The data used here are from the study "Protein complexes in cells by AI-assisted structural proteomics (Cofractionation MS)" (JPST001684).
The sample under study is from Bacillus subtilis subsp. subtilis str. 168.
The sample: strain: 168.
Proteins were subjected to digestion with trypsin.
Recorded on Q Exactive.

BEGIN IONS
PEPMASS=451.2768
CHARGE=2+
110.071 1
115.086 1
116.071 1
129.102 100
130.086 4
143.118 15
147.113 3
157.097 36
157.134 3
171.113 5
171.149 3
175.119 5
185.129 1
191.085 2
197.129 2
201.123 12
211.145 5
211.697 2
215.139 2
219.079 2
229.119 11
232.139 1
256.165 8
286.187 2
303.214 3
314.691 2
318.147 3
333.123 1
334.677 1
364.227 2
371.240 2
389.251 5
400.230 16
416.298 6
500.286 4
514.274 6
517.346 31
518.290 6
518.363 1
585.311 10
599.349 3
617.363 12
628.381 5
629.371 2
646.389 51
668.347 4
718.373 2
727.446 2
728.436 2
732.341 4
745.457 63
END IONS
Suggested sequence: GVVETLRK
Confidence in the match: confident
Calculated mass: 900.5393 Da
Matched intensity: 74%
Bond coverage: 6 of 7
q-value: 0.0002
Protein: ATP synthase subunit alpha (atpA, P37808)
Residues whose order the peaks leave open: G1-V2
Assigned peaks:
  147.113 y1
  303.214 y2
  416.298 y3
  517.346 y4
  646.389 y5
  745.457 y6
  157.097 b2
  256.165 b3
  130.086 y1-17
  286.187 y2-17
  628.381 y5-18
  314.691 y5-18^2
  727.446 y6-18
  728.436 y6-17
  364.227 y6-18^2
  129.102 a2
  197.129 int. TL-18
  201.123 int. VE-28
  215.139 int. TL
  229.119 int. VE
  371.240 int. TLR
  500.286 int. ETLR